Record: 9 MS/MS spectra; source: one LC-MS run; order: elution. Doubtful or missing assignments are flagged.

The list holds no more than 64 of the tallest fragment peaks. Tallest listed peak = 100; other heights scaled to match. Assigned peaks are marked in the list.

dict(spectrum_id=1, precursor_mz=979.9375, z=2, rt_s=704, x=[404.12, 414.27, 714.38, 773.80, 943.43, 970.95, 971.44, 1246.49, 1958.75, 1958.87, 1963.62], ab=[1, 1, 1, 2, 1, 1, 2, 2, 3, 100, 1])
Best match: none found

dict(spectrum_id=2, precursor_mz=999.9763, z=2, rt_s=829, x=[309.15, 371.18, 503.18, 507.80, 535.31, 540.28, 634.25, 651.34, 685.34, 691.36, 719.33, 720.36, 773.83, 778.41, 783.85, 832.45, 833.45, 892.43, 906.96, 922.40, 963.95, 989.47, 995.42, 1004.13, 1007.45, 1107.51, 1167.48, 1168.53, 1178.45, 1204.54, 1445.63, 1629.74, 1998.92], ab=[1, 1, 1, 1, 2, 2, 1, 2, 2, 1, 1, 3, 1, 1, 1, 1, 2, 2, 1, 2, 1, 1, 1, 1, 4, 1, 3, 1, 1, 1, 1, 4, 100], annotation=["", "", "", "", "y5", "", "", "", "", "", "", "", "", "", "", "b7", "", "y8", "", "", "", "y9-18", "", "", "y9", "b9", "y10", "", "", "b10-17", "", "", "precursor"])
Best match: [Carbamidomethyl]-ADLAKYIC[Carbamidomethyl]DNQDTISSK (20%); else ADLAK[Carbamidomethyl]YIC[Carbamidomethyl]DNQDTISSK (10%); else AD[Carbamidomethyl]LAKYIC[Carbamidomethyl]DNQDTISSK (5%)
Too few site-determining ions to place the modification firmly.

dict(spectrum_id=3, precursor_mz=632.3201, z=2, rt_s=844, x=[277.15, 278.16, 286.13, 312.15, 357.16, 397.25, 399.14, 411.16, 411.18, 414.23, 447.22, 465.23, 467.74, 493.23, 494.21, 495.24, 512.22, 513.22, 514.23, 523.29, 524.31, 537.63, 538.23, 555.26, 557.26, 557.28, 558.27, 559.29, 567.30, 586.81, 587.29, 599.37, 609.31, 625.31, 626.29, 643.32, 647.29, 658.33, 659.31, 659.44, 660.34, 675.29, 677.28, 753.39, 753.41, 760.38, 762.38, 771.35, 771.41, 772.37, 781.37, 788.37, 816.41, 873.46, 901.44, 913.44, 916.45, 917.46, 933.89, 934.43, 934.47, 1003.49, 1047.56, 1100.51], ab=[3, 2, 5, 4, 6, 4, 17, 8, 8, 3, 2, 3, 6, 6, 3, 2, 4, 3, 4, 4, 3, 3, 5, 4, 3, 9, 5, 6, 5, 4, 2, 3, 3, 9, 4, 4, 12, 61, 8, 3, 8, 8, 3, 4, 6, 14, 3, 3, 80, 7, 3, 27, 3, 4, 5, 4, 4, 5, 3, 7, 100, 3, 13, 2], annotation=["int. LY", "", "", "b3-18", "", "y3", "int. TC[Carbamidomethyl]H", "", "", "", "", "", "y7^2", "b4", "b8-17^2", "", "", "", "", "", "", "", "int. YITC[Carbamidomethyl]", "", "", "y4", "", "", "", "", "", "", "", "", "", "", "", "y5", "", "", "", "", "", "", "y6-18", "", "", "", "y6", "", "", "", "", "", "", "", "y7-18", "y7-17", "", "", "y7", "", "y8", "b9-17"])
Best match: N[Deamidated]TLYITC[Carbamidomethyl]HLK (95%)
Species: Mus musculus | Order not fixed by the main ion series: N1-T2, H8-K10

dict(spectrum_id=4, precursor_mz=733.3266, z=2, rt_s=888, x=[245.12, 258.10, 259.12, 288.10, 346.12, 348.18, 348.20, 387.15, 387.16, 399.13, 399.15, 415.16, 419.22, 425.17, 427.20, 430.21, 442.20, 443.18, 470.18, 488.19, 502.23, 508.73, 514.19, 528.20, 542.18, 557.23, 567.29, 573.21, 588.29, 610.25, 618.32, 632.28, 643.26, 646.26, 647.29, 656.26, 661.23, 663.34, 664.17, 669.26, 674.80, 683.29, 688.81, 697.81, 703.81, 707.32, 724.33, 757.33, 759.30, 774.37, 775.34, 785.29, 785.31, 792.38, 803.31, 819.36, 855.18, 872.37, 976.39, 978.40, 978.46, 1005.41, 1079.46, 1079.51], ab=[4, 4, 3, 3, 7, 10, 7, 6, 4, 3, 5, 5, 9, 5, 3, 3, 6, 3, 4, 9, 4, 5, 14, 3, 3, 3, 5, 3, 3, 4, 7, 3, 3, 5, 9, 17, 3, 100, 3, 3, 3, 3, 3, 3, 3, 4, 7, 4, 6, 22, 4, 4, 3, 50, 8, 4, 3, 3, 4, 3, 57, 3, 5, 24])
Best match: none found

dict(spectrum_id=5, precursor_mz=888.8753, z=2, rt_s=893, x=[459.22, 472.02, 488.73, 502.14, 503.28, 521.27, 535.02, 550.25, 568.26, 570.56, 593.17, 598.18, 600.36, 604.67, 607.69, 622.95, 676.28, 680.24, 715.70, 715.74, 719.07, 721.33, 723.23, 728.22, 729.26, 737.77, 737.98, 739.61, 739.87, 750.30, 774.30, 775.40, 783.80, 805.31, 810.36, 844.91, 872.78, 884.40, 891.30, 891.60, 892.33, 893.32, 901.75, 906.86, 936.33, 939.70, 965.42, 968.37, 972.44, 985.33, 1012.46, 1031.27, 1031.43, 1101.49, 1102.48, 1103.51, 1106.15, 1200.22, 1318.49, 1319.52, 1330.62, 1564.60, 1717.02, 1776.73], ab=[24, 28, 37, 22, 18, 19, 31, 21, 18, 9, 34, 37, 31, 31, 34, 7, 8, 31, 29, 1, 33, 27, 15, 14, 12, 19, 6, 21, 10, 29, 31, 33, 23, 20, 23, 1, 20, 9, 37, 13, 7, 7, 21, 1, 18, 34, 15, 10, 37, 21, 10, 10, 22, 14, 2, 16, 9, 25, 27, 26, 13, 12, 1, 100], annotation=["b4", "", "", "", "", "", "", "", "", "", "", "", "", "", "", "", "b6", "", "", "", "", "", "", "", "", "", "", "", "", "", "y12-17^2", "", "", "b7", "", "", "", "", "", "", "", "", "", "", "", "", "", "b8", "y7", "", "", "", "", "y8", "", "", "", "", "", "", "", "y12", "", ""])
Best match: IVMDGC[Carbamidomethyl]EYELDNYR (60%)

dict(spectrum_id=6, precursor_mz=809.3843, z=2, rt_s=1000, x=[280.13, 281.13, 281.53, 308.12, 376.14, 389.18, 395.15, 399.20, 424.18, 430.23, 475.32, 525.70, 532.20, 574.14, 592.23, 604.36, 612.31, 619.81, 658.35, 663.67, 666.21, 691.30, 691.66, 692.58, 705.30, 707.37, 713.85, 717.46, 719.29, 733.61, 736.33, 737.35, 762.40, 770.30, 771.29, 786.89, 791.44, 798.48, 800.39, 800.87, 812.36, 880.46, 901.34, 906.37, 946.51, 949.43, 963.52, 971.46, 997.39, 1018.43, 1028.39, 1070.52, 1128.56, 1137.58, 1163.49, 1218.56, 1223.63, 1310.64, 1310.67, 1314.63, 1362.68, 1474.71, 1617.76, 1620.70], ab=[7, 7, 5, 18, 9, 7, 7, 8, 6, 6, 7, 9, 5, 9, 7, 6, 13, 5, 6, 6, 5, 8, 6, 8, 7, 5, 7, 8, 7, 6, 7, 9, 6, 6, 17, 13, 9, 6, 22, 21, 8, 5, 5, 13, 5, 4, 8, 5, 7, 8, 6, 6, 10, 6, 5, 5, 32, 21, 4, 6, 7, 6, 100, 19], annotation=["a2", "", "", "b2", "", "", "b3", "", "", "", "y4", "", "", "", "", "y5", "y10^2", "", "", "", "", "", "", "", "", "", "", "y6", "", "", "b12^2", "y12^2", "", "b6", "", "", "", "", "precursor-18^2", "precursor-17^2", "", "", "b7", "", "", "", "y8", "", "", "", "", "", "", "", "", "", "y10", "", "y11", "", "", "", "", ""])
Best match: [Carbamidomethyl]-SYSPYDMLESIKK (65%)

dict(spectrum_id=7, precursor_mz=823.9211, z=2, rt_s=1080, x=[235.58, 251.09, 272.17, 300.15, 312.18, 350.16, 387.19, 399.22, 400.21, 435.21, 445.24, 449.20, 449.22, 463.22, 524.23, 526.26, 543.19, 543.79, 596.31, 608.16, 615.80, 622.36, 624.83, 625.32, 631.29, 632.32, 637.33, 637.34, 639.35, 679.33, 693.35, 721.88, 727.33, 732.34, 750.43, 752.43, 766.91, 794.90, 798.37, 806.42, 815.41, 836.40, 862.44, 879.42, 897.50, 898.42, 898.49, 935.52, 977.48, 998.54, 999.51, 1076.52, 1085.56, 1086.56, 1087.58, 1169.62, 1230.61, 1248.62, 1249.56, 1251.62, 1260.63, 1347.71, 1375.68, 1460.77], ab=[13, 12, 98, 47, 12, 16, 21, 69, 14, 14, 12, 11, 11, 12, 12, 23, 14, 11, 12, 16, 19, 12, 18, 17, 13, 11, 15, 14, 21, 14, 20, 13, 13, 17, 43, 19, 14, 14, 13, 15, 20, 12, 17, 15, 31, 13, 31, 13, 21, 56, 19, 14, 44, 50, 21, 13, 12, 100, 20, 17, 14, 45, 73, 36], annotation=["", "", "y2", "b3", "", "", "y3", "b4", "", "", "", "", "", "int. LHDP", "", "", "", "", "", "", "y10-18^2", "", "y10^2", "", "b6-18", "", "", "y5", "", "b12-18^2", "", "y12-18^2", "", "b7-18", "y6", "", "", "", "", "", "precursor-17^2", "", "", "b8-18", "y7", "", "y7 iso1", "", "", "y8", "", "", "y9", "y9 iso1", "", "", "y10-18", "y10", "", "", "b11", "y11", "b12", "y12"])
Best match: DALVYSTFLLHDPR (99%)
Species: Mus musculus | Order not fixed by the main ion series: D1-A2, L10-H11, P13-R14

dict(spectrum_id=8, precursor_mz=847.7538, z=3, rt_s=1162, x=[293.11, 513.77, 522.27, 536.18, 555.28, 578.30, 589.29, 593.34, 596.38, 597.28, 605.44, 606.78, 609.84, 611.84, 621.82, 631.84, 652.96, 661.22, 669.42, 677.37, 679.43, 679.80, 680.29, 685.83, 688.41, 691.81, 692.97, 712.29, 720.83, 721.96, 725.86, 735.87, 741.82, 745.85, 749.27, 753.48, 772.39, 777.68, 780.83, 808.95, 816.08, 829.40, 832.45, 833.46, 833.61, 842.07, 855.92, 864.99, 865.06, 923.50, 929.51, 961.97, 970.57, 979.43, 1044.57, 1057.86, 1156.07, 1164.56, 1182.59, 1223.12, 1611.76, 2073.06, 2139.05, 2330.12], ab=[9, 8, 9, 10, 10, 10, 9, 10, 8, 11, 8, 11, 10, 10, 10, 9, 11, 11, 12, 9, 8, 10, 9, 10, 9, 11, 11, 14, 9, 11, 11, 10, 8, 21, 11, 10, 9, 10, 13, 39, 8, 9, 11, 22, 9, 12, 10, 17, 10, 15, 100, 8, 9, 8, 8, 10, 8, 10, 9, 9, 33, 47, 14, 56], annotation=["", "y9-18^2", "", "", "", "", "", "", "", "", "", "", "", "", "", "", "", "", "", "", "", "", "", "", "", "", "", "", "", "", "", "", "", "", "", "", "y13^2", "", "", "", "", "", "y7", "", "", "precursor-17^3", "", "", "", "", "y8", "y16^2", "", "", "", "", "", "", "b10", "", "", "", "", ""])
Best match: VIYENEIHALWEN[Deamidated]PPSNIVFR (20%); else VIYENEIHALWENPPSNIVFR picked at isotope +1 (15%); else VIYEN[Deamidated]EIHALWENPPSNIVFR (10%)

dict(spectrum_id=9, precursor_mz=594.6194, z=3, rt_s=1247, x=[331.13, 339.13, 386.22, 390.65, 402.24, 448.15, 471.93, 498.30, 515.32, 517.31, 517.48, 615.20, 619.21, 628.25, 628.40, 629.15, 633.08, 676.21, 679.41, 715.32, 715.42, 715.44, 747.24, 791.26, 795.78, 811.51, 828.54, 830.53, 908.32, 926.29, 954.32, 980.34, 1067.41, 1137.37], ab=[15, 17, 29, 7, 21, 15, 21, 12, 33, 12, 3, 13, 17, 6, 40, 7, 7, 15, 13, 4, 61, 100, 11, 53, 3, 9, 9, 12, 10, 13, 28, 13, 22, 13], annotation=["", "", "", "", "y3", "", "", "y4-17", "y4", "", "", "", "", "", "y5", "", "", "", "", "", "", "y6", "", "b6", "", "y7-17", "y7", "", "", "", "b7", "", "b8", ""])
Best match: [Carbamidomethyl]-MPC[Carbamidomethyl]TEDYLSLILNR (25%); else M[Carbamidomethyl]PC[Carbamidomethyl]TEDYLSLILNR (5%)
Too few site-determining ions to place the modification firmly.

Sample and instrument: Material from Mus musculus was analysed. Zona pellucida isolated from MII oocytes. Experimental condition: material: zona pellucida from MII oocytes. Peptides were generated by digestion with trypsin.